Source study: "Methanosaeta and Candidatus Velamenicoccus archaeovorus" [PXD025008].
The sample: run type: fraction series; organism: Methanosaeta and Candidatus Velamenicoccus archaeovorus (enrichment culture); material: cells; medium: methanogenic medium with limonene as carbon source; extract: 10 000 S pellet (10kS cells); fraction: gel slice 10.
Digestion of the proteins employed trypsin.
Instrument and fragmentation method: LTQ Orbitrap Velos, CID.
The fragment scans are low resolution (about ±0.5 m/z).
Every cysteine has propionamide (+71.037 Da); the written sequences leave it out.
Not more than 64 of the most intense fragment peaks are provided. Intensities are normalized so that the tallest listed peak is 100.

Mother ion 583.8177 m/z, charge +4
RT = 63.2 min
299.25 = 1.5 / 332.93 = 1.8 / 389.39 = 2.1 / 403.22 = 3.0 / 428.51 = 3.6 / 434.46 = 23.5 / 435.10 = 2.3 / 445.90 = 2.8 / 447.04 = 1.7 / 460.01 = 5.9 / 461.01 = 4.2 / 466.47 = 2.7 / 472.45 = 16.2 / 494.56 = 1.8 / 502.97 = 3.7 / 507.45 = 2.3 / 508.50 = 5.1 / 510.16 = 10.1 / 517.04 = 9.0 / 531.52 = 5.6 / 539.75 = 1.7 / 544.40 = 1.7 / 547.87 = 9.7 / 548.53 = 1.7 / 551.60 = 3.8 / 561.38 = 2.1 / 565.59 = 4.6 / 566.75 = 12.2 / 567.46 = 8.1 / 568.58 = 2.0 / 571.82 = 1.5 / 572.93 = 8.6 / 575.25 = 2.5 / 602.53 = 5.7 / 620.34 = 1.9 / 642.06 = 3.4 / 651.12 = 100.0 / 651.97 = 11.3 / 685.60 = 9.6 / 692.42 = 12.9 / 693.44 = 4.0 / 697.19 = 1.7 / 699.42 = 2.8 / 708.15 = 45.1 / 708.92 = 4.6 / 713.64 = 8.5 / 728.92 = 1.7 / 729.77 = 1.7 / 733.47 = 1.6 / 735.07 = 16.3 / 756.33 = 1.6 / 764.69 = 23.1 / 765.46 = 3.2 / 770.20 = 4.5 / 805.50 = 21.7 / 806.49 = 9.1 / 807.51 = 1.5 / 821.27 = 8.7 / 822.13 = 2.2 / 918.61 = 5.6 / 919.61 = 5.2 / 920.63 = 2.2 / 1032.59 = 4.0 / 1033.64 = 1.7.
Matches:
  GKFDMIIINPAAYTHTSIAIR, 90%
PTMs: none; Mass error: +0.3 ppm; Intensity explained: 69%; Backbone bonds with an ion: 8 of 20; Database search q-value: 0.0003; Neutral mass: 2331.242 Da; Residues the ladder does not order: G1-I6, Y13-S17, I18-R21
Peaks accounted for:
- 434.46: y12^3
- 460.01: b8^2
- 472.45: y4
- 510.16: y14^3
- 517.04: b9^2
- 531.52: y9^2
- 547.87: y15^3
- 561.38: b5-18
- 565.59: b10^2
- 566.75: y10^2
- 602.53: y11^2
- 651.12: y12^2
- 692.42: b6
- 693.44: b6 13C
- 708.15: y13^2
- 764.69: y14^2
- 805.50: b7
- 806.49: b7 13C
- 821.27: y15^2
- 918.61: b8
- 1032.59: b9
- 1033.64: b9 13C